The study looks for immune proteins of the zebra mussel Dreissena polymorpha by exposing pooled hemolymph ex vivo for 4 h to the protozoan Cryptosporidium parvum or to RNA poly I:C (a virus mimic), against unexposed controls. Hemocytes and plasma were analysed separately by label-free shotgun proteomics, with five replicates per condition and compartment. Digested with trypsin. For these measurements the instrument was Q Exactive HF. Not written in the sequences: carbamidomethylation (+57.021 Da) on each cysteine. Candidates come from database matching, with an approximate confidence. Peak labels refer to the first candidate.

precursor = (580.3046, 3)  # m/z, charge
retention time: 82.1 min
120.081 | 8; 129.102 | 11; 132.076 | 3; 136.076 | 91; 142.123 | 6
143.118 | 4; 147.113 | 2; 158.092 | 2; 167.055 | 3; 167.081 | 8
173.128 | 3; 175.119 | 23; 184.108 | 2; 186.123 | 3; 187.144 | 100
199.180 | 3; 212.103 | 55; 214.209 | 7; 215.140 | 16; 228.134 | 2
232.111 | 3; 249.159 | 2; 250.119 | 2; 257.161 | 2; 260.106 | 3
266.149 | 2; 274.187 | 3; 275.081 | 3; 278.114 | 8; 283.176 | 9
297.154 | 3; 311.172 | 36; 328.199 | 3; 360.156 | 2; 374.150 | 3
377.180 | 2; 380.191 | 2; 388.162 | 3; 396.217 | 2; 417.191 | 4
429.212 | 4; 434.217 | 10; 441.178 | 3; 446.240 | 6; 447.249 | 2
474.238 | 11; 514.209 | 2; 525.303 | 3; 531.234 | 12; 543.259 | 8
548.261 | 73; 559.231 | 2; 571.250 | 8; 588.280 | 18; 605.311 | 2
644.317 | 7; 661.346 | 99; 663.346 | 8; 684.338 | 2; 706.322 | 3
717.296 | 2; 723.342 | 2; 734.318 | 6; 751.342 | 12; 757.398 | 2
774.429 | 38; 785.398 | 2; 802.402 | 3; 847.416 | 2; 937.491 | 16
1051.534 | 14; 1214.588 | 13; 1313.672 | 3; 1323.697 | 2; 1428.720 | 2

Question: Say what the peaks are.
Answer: {"y1": 175.119, "y2": 274.187, "y3": 434.217, "y4": 548.261, "y5": 661.346, "y6": 774.429, "y7": 937.491, "y8": 1051.534, "y9": 1214.588, "y10": 1313.672, "b2": 215.140, "b5": 525.303, "b7": 802.402, "y1-NH3": 158.092, "y2-NH3": 257.161, "y3-NH3": 417.191, "y4-NH3": 531.234, "y5-NH3": 644.317, "y6-NH3": 757.398, "a2": 187.144, "int PN-CO": 184.108, "int PN": 212.103, "int IN": 228.134, "int CV-CO": 232.111, "int YN-CO": 250.119, "int CV": 260.106, "int NC": 275.081, "int YN": 278.114, "int PNV": 311.172, "int NCV": 374.150, "int NVY": 377.180, "int INC": 388.162, "int YNY": 441.178, "int PNVY": 474.238, "int PNVYN": 588.280, "int PNVYNY": 751.342, "immonium Y": 136.076}

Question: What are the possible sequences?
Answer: TLPNVYNYLINCVR
Conf.: near certain, 99%

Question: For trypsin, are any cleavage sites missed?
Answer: No, none.

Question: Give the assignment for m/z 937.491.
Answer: The ion at m/z 937.491 is y7, corresponding to the last 7 residues (YLINCVR), charge 1+.

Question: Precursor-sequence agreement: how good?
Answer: The computed m/z is 580.3030; the error is therefore +2.7 ppm.